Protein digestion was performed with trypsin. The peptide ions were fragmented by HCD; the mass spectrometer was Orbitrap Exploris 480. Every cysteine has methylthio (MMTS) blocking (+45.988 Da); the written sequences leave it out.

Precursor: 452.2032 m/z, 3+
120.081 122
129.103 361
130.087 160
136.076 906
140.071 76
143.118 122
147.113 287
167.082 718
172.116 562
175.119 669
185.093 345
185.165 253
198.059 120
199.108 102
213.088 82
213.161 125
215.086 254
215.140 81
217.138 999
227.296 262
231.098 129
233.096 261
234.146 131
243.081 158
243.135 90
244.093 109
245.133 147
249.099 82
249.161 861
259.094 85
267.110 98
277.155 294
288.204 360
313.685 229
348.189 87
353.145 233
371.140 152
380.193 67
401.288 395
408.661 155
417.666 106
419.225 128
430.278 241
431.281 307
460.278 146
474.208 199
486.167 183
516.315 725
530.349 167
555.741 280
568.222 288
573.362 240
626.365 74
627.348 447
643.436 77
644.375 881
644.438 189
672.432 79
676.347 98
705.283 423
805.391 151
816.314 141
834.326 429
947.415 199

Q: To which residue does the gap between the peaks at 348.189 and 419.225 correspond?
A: gap=71.036; residue=alanine (A); residue mass=71.037

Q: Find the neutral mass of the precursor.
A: 1353.588 Da, which is the difference m/z − 1.00728 multiplied by 3.

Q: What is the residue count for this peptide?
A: 11 residues long.

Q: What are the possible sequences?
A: MLYIEHCANSK
Conf.: 0.99
Alternative assignments: n/a

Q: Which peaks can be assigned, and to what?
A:
mz,ion
129.103,y1-H2O
130.087,y1-NH3
136.076,immonium Y
147.113,y1
217.138,a2
234.146,y2
245.133,b2
348.189,y3
353.145,y6 2+
380.193,internal-IEH
408.661,y7-H2O 2+
417.666,y7 2+
419.225,y4
474.208,y8 2+
555.741,y9 2+
568.222,y5
705.283,y6
816.314,y7-H2O
834.326,y7
947.415,y8

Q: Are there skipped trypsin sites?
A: Zero.

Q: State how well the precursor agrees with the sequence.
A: The calculated value is m/z 452.2033, and the resulting error is -0.1 ppm.

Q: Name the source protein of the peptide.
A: T-complex protein 1 subunit epsilon (CCT5, O04450), residues 367 to 377; the same sequence is also encoded elsewhere (other genes: 1).